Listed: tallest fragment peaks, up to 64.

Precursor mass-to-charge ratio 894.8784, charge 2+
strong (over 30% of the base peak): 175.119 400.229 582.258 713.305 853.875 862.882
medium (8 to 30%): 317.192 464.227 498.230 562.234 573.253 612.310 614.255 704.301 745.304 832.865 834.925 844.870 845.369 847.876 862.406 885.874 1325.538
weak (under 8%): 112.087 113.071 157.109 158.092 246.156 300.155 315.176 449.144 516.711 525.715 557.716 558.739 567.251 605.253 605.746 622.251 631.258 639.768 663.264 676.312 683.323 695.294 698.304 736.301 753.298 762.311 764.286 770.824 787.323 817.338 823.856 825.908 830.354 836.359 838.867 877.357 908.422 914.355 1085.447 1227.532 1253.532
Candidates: none found

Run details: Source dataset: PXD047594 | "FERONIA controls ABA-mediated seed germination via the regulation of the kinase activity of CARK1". Species: Arabidopsis thaliana. IP pull-down proteins on beads denatured in GdmCl, filter-aided trypsin digestion (10 kDa), C18 stage-tip desalting; nanoLC C18 90 min gradient on Q Exactive HF-X, positive DDA top-20 HCD. Experimental condition: material: immunoprecipitated protein; extract: immunoprecipitation, tryptic digest. The enzyme used for digestion was trypsin. Ions fragmented via HCD.